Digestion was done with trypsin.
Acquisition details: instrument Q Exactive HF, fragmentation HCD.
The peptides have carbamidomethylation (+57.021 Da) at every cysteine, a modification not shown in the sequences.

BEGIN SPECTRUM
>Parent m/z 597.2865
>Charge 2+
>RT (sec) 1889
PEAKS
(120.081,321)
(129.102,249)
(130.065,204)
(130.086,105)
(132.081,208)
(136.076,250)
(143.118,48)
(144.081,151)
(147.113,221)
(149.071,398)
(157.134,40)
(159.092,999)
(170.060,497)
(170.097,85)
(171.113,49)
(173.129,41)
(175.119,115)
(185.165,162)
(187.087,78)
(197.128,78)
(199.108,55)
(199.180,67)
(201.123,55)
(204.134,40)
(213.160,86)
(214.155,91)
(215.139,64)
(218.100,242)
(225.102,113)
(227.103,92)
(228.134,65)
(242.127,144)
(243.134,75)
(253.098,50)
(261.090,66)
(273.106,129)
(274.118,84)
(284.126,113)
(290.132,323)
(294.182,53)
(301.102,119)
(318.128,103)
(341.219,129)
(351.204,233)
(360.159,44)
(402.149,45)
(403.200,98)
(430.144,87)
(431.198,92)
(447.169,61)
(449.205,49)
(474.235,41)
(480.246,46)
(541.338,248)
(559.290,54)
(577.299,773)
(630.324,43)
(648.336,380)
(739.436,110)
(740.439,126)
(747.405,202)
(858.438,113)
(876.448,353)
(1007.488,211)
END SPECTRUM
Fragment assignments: 147.113 -> y1, 294.182 -> y2, 351.204 -> y3, 480.246 -> y4, 577.299 -> y5, 648.336 -> y6, 747.405 -> y7, 876.448 -> y8, 1007.488 -> y9, 318.128 -> b2, 447.169 -> b3, 129.102 -> y1-H2O, 130.086 -> y1-NH3, 559.290 -> y5-H2O, 630.324 -> y6-H2O, 858.438 -> y8-H2O, 290.132 -> a2, 143.118 -> internal VA-CO, 171.113 -> internal VA, 199.108 -> internal PE-CO, 227.103 -> internal PE, 261.090 -> internal ME, 284.126 -> internal PEG, 360.159 -> internal MEV, 431.198 -> internal MEVA, 120.081 -> F immonium, 159.092 -> W immonium
Proposed peptides:
* WMEVAPEGFK | 99%
Monoisotopic mass: 1192.5587 Da
Matched intensity: 54%
Bond coverage: 9 of 9
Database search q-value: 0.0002
Precursor neutral mass: 1192.558 Da
Stretches of unproven order: none